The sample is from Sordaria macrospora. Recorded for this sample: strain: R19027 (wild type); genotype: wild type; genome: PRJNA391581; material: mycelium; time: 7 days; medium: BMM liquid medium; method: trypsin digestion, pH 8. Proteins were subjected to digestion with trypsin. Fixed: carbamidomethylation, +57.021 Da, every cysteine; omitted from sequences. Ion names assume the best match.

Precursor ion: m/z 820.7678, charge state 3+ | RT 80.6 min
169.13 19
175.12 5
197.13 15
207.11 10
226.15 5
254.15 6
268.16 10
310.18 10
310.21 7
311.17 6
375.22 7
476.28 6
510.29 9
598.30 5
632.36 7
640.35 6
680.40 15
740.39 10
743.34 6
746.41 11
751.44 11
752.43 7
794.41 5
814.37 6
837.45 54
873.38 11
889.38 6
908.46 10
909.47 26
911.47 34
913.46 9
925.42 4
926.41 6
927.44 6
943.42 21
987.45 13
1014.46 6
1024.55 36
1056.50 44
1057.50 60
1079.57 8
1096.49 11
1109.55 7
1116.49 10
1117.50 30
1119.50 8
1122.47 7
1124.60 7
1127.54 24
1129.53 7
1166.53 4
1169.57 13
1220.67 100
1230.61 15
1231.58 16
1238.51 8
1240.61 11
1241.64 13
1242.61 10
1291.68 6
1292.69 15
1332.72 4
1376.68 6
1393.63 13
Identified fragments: 310.18 y2; 510.29 y4; 680.40 y6; 751.44 y7; 911.47 y8; 1024.55 y9; 1220.67 y11; 1291.68 y12; 743.34 b6; 1056.50 b9; 1169.57 b10; 1240.61 b11; 794.41 y15-NH3++; 268.16 internal-APV; 310.21 internal-PVL; 598.30 internal-PVLCAG
Putative peptide: IPKECDLEAIAPVLCAGITVYK (strong)
Chemical formula: C110H182N26O33S2 | Theoretical neutral mass: 2459.2804 Da | Precursor error: +0.5 ppm | Backbone bonds with an ion: 10 of 21 | Protein: alcohol dehydrogenase (SMACR_02442, A0A8S8ZTK0) | Measured neutral mass: 2459.282 Da | Order taken from the database: I1-D6, L7-A9, P12-V13, G17-I18, T19-V20, Y21-K22